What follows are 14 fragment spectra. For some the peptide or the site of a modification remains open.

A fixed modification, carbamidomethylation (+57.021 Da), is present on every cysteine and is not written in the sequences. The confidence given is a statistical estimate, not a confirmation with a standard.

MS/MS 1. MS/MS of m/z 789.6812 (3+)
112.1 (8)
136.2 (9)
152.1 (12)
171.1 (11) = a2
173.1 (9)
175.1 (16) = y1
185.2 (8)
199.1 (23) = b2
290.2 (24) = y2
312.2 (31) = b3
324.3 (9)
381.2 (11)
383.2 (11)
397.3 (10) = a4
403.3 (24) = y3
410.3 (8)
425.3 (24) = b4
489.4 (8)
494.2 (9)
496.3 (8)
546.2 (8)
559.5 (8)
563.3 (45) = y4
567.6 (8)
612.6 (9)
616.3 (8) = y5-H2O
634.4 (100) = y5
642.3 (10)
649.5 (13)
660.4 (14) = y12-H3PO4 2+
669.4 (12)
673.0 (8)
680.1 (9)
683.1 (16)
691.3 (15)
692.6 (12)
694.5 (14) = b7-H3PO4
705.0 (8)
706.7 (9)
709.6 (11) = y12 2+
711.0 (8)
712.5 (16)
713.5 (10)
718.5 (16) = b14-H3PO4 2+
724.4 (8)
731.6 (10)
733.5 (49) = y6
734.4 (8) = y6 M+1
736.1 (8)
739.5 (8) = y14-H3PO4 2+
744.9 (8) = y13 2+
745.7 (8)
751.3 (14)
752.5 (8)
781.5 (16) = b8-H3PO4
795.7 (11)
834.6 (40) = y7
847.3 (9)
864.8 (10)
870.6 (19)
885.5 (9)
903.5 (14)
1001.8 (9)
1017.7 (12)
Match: TPLLSS(+79.97)LSATSNNS(+79.97)TVACIDR, long shot / TPLLS(+79.97)SLSATSNNS(+79.97)TVACIDR, long shot / TPLLSSLS(+79.97)ATSNNS(+79.97)TVACIDR, long shot / TPLLSSLSATS(+79.97)NNS(+79.97)TVACIDR, long shot
Too few site-determining ions to place the modification firmly.

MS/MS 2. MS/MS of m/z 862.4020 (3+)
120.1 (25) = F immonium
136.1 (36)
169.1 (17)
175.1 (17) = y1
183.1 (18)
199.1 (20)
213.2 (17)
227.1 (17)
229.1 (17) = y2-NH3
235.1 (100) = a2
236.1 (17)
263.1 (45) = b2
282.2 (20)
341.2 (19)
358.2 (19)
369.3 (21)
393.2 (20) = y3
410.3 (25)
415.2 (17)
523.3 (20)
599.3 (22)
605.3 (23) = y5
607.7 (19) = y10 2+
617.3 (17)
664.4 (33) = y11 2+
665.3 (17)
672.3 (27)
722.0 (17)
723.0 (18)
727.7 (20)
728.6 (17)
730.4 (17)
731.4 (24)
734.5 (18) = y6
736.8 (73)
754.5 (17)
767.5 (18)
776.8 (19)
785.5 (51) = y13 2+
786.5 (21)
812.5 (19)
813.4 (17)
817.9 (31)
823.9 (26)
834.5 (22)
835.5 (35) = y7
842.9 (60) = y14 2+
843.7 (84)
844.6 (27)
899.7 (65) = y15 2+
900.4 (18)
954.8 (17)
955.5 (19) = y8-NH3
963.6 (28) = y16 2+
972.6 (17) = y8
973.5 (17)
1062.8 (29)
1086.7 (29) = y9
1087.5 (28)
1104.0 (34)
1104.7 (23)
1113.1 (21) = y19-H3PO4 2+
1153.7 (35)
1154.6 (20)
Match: DFT(+79.97)SEQIDEILQNHTEIVFAR, toss-up / DM(+15.99)TS(+79.97)EQLDEILKNHTEIVFAR, long shot / DM(+15.99)T(+79.97)SEQLDEILKNHTEIVFAR, long shot

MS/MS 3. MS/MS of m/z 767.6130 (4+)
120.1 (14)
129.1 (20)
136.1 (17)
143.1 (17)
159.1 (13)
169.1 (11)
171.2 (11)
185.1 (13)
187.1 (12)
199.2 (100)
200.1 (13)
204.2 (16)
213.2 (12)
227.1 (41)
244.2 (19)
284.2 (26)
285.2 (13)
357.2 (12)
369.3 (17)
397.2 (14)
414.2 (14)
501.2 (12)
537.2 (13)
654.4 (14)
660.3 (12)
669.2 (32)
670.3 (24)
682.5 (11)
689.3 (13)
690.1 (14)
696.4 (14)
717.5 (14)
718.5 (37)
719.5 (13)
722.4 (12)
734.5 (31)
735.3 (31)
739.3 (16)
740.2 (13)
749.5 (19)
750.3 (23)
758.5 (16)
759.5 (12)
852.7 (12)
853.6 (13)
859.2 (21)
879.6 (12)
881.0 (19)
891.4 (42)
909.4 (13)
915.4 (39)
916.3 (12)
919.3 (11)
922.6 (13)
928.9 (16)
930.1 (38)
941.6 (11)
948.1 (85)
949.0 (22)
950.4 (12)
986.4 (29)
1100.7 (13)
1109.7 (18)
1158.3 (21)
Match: unidentified

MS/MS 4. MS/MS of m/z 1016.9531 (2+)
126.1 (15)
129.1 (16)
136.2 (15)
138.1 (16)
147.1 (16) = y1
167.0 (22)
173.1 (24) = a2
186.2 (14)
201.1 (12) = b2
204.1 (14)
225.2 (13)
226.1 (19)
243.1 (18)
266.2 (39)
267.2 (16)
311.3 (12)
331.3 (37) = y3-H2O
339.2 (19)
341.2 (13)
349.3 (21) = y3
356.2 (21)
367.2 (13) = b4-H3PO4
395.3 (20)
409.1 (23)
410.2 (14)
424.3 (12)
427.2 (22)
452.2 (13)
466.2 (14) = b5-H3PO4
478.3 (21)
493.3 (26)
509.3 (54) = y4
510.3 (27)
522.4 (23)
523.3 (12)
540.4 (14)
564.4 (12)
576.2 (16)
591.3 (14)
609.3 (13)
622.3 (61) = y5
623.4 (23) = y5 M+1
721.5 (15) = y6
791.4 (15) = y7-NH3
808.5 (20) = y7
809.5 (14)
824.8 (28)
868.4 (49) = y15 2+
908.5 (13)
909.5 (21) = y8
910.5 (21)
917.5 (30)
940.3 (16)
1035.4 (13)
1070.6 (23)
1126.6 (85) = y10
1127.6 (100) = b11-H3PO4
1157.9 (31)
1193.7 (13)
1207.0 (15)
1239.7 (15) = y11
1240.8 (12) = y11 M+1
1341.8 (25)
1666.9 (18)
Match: SLPS(+79.97)VETLGCTSVICSDK, likely / SLPSVET(+79.97)LGCTSVICSDK, long shot / S(+79.97)LPSVETLGCTSVICSDK, long shot
Too few site-determining ions to place the modification firmly.

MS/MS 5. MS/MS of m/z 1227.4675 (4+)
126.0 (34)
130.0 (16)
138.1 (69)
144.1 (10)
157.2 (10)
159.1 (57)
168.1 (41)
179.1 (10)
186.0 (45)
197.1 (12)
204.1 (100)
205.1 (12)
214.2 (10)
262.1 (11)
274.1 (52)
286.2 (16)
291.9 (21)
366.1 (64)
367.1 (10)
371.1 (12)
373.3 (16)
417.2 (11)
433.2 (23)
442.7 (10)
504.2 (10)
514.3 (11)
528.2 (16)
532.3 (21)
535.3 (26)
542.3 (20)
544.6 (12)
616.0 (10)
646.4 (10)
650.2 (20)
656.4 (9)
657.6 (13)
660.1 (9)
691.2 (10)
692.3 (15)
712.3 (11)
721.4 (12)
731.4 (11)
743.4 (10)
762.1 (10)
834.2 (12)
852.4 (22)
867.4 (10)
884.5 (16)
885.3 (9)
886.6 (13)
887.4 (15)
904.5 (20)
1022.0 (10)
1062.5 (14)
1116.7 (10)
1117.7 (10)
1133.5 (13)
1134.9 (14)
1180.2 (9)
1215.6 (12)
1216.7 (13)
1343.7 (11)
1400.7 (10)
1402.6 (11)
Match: unassigned

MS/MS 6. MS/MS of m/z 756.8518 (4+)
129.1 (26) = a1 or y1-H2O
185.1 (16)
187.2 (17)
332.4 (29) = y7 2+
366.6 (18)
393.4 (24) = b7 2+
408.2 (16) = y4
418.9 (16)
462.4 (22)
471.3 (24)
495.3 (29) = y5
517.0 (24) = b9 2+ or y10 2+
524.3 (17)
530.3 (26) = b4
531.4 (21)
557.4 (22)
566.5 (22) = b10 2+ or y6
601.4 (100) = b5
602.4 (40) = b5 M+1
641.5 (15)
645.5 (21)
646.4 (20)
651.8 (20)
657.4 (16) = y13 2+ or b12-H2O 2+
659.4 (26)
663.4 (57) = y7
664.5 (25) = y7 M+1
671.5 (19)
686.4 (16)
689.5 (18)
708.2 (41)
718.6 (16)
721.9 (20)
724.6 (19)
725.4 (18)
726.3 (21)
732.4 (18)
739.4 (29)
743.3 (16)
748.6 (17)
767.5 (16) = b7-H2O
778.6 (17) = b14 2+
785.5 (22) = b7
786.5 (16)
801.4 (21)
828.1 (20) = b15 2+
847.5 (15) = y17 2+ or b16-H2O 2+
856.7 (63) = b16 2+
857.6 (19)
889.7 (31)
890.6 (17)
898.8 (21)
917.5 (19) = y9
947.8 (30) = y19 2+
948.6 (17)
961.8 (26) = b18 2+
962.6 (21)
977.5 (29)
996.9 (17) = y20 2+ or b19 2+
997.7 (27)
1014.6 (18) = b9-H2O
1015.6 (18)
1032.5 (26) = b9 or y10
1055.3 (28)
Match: RFPEAPSCSVSISHVGPIADSS(+79.97)PASSSSK, very likely / RFPEAPSCSVSISHVGPIADS(+79.97)SPASSSSK, long shot
Too few site-determining ions to place the modification firmly.
Molecular formula: C124H199N36O48PS | Precursor mass error: +2.8 ppm | Matched intensity: 47% | Backbone bonds with an ion: 12 of 28 | Stretches of unproven order: R1-E4, P6-S7, C8-V10, S11-H14, P17-I18, A19-D20, S21-S22, P23-A24, S26-K29

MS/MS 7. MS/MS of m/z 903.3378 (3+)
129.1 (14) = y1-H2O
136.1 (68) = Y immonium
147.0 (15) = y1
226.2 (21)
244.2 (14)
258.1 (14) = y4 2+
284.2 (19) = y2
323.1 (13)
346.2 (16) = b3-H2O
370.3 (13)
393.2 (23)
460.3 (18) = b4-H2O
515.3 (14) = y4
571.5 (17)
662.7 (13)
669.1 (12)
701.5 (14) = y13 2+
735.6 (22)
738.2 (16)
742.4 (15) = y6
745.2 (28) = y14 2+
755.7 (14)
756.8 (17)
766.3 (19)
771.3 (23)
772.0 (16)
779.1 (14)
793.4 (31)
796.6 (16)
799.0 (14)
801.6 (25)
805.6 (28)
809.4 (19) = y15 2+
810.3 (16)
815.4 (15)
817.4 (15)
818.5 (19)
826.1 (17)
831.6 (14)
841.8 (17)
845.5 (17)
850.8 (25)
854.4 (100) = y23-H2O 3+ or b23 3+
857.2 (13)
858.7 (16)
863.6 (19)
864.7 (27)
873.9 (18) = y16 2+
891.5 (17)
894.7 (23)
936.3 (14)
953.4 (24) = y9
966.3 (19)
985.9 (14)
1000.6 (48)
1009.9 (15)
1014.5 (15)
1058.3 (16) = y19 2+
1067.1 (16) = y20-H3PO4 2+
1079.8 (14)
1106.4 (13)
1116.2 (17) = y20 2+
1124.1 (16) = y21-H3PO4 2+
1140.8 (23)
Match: EAYNDSS(+79.97)DEESSSHHGPGVQCAHQ, toss-up / EAYNDS(+79.97)SDEESSSHHGPGVQCAHQ, long shot / EAYNDSSDEES(+79.97)SSHHGPGVQCAHQ, long shot / EAYNDSSDEESSS(+79.97)HHGPGVQCAHQ, long shot
Too few site-determining ions to place the modification firmly.

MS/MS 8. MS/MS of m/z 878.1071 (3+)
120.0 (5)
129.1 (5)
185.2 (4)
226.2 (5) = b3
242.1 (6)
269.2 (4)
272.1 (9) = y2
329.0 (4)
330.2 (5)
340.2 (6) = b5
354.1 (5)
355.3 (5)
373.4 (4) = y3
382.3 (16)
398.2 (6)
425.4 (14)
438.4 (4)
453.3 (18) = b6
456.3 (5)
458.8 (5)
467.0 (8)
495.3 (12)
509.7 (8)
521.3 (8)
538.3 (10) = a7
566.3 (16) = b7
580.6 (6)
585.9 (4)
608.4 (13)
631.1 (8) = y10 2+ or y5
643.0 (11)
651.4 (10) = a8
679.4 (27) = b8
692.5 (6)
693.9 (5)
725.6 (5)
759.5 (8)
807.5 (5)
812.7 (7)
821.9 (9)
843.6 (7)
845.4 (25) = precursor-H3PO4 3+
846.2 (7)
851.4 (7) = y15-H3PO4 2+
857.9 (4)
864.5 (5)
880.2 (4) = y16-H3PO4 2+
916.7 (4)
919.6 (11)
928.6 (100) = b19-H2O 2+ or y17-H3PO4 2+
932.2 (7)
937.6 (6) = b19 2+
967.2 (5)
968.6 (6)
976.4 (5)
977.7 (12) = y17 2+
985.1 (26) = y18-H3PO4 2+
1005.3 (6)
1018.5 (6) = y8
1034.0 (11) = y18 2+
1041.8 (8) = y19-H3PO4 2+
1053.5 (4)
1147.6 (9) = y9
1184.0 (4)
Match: APGGGLILPGS(+79.97)LTASLECVKEETPR, toss-up / APGGGLILPGSLTAS(+79.97)LECVKEETPR, long shot / APGGGLILPGSLT(+79.97)ASLECVKEETPR, long shot
Too few site-determining ions to place the modification firmly.

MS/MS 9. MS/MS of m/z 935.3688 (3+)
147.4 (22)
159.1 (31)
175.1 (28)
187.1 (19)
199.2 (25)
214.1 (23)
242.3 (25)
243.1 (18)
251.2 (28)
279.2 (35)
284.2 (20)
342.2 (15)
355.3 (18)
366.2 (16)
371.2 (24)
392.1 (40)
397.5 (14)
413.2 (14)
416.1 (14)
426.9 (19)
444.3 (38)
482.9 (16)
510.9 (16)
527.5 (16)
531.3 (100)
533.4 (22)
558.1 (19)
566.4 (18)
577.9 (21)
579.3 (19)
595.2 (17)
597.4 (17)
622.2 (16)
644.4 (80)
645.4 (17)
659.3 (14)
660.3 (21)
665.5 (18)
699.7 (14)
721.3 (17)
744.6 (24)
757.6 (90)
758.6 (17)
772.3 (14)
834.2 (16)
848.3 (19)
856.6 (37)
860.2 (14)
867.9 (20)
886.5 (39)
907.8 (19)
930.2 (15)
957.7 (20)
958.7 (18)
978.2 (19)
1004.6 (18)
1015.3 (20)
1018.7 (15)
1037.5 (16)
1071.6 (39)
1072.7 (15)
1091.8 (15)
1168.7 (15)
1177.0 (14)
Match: unknown

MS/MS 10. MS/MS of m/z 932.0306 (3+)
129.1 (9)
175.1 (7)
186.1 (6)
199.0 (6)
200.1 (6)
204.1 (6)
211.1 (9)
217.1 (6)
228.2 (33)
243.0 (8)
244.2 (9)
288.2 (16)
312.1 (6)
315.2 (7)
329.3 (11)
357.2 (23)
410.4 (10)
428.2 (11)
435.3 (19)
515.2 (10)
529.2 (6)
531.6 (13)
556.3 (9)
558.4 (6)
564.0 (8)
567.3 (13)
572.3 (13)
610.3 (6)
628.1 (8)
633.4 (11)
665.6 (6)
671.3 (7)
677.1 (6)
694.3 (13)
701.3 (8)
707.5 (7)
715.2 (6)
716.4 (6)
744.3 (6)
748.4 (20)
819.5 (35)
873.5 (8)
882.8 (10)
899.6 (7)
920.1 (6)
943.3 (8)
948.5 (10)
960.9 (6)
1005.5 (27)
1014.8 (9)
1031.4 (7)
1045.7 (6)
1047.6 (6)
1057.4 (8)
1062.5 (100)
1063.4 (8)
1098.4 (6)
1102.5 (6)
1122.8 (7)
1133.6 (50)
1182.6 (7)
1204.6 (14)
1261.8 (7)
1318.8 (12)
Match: unassigned

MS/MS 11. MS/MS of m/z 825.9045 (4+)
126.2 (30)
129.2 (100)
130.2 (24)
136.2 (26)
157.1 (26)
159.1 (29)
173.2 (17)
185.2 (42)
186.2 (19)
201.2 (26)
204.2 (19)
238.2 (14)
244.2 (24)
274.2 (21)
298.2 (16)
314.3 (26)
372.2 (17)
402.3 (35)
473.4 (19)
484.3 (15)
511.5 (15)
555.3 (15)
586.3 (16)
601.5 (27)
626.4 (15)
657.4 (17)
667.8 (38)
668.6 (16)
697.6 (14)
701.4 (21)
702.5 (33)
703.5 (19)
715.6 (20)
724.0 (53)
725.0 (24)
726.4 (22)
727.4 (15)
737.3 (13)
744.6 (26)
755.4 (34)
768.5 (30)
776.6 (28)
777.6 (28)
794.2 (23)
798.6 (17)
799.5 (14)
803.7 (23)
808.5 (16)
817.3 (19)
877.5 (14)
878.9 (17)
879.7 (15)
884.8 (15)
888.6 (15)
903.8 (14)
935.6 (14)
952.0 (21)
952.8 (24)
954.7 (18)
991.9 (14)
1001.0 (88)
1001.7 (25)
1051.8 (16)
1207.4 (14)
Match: not identified

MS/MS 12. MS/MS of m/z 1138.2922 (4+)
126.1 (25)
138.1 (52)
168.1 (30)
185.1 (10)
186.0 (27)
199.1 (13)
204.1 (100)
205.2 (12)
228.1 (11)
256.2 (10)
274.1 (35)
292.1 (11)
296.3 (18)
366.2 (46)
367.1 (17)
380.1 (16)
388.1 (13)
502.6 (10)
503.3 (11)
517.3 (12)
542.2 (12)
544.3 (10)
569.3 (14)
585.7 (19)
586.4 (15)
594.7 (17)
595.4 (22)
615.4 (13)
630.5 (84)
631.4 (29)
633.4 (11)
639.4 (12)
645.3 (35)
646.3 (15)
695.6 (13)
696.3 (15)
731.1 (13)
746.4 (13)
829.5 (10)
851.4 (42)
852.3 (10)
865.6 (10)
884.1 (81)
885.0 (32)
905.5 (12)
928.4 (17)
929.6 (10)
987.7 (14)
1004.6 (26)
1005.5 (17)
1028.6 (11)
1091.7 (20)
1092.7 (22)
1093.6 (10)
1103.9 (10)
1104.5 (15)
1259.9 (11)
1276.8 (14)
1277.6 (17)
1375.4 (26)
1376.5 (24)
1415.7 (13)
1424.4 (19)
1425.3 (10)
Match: unknown

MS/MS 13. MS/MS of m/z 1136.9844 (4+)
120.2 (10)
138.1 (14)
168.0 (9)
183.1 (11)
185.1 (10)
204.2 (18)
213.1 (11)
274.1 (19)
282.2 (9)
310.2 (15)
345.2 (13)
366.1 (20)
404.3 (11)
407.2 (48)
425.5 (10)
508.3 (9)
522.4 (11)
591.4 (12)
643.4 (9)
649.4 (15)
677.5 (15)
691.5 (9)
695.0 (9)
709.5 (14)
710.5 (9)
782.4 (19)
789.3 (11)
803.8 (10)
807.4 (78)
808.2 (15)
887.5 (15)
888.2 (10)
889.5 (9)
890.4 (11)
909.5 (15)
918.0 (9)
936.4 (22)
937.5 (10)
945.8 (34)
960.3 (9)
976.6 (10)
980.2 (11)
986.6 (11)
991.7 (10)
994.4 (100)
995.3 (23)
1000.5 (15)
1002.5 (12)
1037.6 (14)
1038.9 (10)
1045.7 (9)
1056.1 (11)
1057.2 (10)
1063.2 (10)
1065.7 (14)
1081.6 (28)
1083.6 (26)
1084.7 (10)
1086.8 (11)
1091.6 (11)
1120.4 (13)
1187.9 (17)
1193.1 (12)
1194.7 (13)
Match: not identified

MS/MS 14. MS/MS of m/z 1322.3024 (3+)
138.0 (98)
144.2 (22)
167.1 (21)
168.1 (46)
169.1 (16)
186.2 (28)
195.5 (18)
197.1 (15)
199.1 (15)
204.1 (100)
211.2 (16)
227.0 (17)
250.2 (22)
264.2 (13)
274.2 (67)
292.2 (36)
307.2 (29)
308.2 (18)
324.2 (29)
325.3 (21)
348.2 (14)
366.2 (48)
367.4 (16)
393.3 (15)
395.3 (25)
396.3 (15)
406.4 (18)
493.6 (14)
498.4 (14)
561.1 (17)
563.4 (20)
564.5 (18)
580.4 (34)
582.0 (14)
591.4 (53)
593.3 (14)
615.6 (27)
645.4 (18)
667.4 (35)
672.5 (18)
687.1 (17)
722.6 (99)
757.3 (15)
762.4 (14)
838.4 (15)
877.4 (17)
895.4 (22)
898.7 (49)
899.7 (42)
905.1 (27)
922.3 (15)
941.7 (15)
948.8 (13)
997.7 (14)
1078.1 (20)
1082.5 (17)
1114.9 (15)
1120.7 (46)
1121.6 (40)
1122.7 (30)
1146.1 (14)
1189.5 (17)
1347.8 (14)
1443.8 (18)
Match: no confident match

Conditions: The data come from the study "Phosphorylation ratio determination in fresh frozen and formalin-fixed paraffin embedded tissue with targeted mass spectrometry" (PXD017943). Sample origin: Homo sapiens. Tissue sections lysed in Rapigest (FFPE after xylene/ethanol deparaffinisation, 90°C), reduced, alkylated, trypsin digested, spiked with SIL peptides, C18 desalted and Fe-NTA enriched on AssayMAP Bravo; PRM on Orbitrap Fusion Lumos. For these measurements the instrument was Orbitrap Fusion Lumos. Fragments were measured at unit resolution, so match them within 0.5 m/z.